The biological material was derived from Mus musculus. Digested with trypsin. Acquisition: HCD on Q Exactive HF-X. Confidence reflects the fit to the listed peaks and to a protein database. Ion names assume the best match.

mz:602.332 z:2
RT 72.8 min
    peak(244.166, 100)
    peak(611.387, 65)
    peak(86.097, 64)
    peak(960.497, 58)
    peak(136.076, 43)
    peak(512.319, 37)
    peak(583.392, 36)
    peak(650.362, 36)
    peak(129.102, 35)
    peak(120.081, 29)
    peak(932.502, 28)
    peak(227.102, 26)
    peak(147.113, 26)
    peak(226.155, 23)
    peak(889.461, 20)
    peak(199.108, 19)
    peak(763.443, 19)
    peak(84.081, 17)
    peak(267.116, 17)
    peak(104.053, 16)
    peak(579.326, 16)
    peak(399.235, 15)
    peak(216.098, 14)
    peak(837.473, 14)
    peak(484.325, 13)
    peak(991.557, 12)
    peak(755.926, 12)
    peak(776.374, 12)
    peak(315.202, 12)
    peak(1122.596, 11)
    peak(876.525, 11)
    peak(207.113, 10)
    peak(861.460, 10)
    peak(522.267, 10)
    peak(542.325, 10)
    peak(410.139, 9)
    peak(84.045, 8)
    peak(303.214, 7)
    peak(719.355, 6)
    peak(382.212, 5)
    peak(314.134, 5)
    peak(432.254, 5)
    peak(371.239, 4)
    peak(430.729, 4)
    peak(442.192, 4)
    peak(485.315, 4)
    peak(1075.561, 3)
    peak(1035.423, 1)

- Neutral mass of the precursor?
  Take the m/z, subtract 1.00728, multiply what remains by 2, and you get 1202.649 Da.

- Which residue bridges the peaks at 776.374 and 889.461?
  The gap amounts to 113.087; the matching residue is leucine or isoleucine (L/I) at residue mass 113.084.

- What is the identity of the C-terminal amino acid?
  K, that is, lysine.

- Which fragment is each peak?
  244.166: y2
86.097: imm L/I
960.497: b8
129.102: y1-H2O
120.081: imm F
932.502: a8
147.113: y1
226.155: y2-H2O
889.461: b7
84.081: imm K-NH3
104.053: imm M
776.374: b6
315.202: y3
861.460: a7
84.045: imm E-H2O
719.355: b5

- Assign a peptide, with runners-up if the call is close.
  [+42.0106]-MFRIEGLAPK
Est. probability: 99%
Likely interfering peptide: IRELVPESQAYMDLLAFERK [z=4] - y2 303.214, b3 399.235, y3 432.254, b4 512.319, y4 579.326, b5 611.387, y5 650.362, y6 763.443, y7 876.525, y8 991.557, y9 1122.596